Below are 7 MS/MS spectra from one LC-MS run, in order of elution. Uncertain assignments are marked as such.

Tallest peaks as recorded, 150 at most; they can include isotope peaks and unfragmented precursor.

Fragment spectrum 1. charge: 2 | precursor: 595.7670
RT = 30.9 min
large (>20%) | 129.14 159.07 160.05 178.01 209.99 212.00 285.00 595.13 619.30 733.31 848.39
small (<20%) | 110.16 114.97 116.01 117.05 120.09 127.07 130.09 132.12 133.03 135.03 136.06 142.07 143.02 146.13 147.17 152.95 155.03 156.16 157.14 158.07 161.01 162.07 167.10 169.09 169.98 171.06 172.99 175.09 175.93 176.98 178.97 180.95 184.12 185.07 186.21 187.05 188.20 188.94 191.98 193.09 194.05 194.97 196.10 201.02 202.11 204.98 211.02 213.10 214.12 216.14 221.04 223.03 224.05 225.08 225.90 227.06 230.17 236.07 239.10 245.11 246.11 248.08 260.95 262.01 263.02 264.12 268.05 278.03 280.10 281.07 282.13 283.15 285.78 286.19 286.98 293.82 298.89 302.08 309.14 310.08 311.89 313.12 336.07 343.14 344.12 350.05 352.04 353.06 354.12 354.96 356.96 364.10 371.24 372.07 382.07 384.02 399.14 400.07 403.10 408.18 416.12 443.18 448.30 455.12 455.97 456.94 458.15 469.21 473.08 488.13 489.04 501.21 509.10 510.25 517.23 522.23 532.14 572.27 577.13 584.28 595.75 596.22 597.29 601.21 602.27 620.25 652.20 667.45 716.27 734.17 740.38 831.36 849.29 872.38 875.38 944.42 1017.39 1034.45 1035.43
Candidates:
1. GVWDNPNC(cam)TK - 0.99
Peaks accounted for: 129.14 [a2]; 147.17 [y1]; 157.14 [b2]; 159.07 [immonium W]; 230.17 [y2-H2O]; 248.08 [y2]; 343.14 [b3]; 408.18 [y3]; 522.23 [y4]; 572.27 [b5]; 602.27 [y5-NH3]; 619.30 [y5]; 620.25 [y5 isotope]; 716.27 [y6-NH3]; 733.31 [y6]; 734.17 [y6 isotope]; 831.36 [y7-NH3]; 848.39 [y7]; 849.29 [y7 isotope]; 1017.39 [y8-NH3]; 1034.45 [y8]; 1035.43 [y8 isotope]

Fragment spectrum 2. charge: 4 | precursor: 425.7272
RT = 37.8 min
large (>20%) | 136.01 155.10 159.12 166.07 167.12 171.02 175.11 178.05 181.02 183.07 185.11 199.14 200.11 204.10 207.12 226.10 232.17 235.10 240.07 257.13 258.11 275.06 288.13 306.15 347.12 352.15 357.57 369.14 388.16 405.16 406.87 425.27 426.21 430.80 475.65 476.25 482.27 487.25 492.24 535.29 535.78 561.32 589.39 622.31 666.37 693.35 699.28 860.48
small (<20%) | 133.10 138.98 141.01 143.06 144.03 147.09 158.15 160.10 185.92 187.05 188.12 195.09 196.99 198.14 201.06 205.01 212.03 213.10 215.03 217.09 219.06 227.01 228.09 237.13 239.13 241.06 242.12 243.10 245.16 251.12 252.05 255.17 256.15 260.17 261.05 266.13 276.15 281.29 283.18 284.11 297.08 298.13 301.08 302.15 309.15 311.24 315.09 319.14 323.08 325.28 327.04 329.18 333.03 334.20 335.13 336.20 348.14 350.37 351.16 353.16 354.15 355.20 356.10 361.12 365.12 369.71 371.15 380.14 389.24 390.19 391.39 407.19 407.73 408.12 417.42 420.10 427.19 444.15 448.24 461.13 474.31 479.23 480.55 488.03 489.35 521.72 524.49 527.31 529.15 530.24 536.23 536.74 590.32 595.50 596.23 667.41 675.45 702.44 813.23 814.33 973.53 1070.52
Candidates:
1. QDEEKPLH(cam)ALLHGR - 0.70
2. anything else - 0.30
Peaks accounted for: 175.11 [y1]; 185.11 [y3 2+]; 232.17 [y2]; 369.14 [y3]; 430.80 [y7 2+]; 482.27 [y4]; 487.25 [y8 2+]; 535.78 [y9 2+]; 595.50 [y5]; 666.37 [y6 or b11 2+]; 860.48 [y7]; 973.53 [y8]; 1070.52 [y9]

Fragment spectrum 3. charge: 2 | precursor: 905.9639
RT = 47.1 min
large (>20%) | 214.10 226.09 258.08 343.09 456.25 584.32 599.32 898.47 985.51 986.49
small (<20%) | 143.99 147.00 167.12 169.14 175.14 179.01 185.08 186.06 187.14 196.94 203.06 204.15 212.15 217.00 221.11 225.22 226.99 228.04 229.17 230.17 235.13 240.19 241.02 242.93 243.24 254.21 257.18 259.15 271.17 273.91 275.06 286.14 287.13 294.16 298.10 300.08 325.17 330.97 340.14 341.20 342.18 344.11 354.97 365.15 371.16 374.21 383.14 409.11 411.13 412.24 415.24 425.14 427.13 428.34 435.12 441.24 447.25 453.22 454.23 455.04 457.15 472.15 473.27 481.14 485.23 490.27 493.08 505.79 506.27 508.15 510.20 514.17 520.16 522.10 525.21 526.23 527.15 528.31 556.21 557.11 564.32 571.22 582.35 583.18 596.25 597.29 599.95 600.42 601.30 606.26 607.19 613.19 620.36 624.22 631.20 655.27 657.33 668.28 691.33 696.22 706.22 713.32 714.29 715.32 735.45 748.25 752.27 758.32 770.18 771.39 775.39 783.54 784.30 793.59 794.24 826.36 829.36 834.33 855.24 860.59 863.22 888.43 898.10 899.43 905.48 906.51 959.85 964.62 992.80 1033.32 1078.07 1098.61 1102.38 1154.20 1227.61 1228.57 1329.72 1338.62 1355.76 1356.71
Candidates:
1. (cam)-VGELQELSPSDPQVQK - 0.70
2. anything else - 0.30
Peaks accounted for: 147.00 [y1]; 214.10 [b2]; 257.18 [y2-H2O]; 258.08 [y2-NH3]; 275.06 [y2]; 325.17 [b3-H2O]; 343.09 [b3]; 374.21 [y3]; 456.25 [b4]; 457.15 [b4 isotope]; 485.23 [y4-NH3]; 556.21 [a5]; 582.35 [y5-NH3]; 584.32 [b5]; 599.32 [y5]; 696.22 [b6-NH3]; 713.32 [b6]; 714.29 [y6]; 715.32 [y6 isotope]; 826.36 [b7]; 898.47 [y8]; 899.43 [y8 isotope]; 985.51 [y9]; 986.49 [y9 isotope]; 1098.61 [y10]; 1227.61 [y11]; 1228.57 [y11 isotope]; 1338.62 [y12-NH3]; 1355.76 [y12]; 1356.71 [y12 isotope]

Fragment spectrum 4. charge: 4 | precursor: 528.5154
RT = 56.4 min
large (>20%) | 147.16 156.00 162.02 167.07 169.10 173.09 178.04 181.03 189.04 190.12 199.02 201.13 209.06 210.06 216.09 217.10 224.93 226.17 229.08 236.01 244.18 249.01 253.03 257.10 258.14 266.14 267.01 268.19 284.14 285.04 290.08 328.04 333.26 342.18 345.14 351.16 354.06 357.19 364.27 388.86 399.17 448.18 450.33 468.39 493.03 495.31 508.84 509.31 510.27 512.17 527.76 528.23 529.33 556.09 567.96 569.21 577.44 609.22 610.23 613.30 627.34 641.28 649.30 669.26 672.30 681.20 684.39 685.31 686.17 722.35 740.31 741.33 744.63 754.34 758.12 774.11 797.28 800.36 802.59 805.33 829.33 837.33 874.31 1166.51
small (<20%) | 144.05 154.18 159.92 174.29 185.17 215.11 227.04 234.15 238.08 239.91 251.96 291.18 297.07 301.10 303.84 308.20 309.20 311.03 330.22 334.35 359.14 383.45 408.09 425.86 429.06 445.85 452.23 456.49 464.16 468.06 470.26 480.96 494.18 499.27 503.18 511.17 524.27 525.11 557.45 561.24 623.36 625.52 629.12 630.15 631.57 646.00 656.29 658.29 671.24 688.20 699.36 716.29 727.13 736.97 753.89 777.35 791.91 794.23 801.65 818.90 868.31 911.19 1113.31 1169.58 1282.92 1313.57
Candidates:
1. LSQEFHSLED(cam)KLDLDHK - 0.20
2. LSQEFHSLE(cam)DKLDLDHK - 0.20
3. LSQEFH(cam)SLEDKLDLDHK - 0.15
4. (cam)-LSQEFHSLEDKLDLDHK - 0.10
5. anything else - 0.35
Peaks accounted for for the leading candidate: 147.16 [y1]; 173.09 [a2]; 201.13 [b2]; 266.14 [y2-H2O]; 284.14 [y2]; 301.10 [a3]; 399.17 [y3]; 512.17 [y4]; 524.27 [parent-H2O 4+]; 627.34 [y5]; 685.31 [y11 2+]; 686.17 [b11 2+]; 740.31 [y6]; 753.89 [y12 2+]; 800.36 [b13 2+]; 829.33 [b7]; 868.31 [y7]; 1169.58 [y9]

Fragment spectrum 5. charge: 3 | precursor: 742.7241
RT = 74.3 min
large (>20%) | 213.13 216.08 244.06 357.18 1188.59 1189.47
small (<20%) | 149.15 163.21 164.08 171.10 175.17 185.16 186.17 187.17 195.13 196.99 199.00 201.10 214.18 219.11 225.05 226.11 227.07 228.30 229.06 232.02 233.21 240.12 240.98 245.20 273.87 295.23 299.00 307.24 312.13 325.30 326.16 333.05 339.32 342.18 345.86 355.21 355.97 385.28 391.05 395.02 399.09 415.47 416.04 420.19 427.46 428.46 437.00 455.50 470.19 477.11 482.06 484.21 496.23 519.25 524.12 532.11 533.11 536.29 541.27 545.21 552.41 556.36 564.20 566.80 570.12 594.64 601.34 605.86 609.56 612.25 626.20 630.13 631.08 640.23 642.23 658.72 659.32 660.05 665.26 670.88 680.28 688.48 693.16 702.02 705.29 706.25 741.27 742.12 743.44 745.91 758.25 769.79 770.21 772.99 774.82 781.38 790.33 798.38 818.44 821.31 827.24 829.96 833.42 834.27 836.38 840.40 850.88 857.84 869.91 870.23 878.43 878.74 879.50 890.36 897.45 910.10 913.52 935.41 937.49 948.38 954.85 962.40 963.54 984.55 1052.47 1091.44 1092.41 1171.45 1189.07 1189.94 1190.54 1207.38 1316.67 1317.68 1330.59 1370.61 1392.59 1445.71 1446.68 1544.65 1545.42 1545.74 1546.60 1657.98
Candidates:
1. (cam)-GEILVIVEKPEEQWWSAR - 0.60
2. GE(cam)ILVIVEKPEEQWWSAR - 0.10
3. anything else - 0.30
Peaks accounted for for the leading candidate: 175.17 [y1]; 216.08 [a2]; 227.07 [b2-NH3]; 244.06 [b2]; 357.18 [b3]; 470.19 [b4]; 519.25 [y4]; 705.29 [y5]; 706.25 [y5 isotope]; 781.38 [b7]; 833.42 [y6]; 962.40 [y7]; 963.54 [y7 isotope]; 1091.44 [y8]; 1092.41 [y8 isotope]; 1188.59 [y9]; 1316.67 [y10]; 1317.68 [y10 isotope]; 1445.71 [y11]; 1446.68 [y11 isotope]; 1544.65 [y12]

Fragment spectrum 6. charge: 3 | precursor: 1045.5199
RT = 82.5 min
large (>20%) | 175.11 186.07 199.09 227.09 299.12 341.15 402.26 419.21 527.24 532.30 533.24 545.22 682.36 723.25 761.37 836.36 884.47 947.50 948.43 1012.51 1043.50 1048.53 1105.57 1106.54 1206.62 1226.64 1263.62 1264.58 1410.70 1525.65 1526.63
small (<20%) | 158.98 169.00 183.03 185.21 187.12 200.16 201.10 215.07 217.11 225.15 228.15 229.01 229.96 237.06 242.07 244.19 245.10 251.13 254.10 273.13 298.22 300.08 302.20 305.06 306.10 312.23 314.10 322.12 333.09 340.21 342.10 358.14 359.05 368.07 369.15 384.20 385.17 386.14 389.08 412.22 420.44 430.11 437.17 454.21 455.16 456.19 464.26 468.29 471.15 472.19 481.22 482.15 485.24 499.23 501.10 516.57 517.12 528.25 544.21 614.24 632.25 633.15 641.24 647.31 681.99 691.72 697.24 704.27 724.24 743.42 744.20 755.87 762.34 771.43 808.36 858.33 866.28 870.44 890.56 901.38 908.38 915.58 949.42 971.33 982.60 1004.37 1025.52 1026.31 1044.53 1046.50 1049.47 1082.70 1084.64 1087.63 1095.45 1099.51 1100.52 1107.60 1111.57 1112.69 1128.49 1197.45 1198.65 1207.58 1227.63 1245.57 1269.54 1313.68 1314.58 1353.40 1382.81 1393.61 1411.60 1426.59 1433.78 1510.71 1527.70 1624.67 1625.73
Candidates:
1. ANLLSPFGKN(deam)PELQVDFGTGTGEGGDIPFR - 0.90
Peaks accounted for: 169.00 [b2-NH3]; 175.11 [y1]; 186.07 [b2]; 299.12 [b3]; 322.12 [y2]; 412.22 [b4]; 419.21 [y3]; 481.22 [b5-H2O]; 499.23 [b5]; 532.30 [y4]; 533.24 [y4 isotope]; 647.31 [y5]; 704.27 [y6]; 755.87 [b14 2+]; 761.37 [y7]; 762.34 [y7 isotope]; 890.56 [y8]; 947.50 [y9]; 948.43 [y9 isotope]; 1025.52 [b10-H2O]; 1043.50 [b10]; 1044.53 [b10 isotope]; 1048.53 [y10]; 1049.47 [y10 isotope]; 1105.57 [y11]; 1106.54 [y11 isotope]; 1206.62 [y12]; 1207.58 [y12 isotope]; 1245.57 [y13-H2O]; 1263.62 [y13]; 1264.58 [y13 isotope]; 1269.54 [b12]; 1382.81 [b13]; 1393.61 [y14-NH3]; 1410.70 [y14]; 1411.60 [y14 isotope]; 1510.71 [b14]; 1525.65 [y15]; 1526.63 [y15 isotope]; 1624.67 [y16]; 1625.73 [y16 isotope]

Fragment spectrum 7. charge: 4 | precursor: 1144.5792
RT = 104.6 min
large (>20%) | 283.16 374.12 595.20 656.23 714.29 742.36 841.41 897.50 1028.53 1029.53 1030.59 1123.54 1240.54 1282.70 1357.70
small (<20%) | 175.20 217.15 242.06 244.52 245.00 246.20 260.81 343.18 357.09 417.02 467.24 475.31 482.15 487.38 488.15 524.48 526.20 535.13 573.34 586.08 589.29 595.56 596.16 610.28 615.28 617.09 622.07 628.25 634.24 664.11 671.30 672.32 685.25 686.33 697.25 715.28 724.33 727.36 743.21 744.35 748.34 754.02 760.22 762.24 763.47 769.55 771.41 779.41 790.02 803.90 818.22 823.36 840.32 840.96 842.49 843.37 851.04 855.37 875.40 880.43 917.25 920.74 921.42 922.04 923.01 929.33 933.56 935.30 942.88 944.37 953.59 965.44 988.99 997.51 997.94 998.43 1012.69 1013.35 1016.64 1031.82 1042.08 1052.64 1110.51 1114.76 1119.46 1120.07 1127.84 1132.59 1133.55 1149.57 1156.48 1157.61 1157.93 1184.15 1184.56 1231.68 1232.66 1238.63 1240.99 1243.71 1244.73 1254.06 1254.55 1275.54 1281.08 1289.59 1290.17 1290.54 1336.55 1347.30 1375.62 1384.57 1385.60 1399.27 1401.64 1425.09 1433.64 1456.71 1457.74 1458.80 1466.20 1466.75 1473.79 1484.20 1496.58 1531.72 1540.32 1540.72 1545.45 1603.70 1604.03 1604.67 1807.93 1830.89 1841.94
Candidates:
1. LH(cam)TDAFVPGQPFELQFLVLENEYQVFVNSKPIC(cam)QFAHR - 0.50
2. LHTD(cam)AFVPGQPFELQFLVLENEYQVFVNSKPIC(cam)QFAHR - 0.15
3. (cam)-LHTDAFVPGQPFELQFLVLENEYQVFVNSKPIC(cam)QFAHR - 0.10
4. anything else - 0.25
Peaks accounted for for the leading candidate: 175.20 [y1]; 595.20 [b5]; 724.33 [b6-H2O]; 742.36 [b6]; 743.21 [b6 isotope]; 818.22 [y6]; 823.36 [b7-H2O]; 841.41 [b7]; 842.49 [b7 isotope]; 997.51 [y16 2+]; 1028.53 [y8]; 1029.53 [y8 isotope]; 1123.54 [b10]; 1156.48 [y9]; 1240.54 [y20 2+]; 1243.71 [y10]; 1282.70 [b22-H2O 2+]; 1289.59 [y21 2+]; 1357.70 [y11]; 1456.71 [y12]; 1457.74 [y12 isotope]; 1484.20 [y24 2+]; 1540.32 [y25 2+]; 1603.70 [y13]; 1830.89 [y15]

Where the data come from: Enzyme used for proteolysis: trypsin. The technique used to fragment the peptides was HCD. MS2 resolution: low (0.5 m/z tolerance).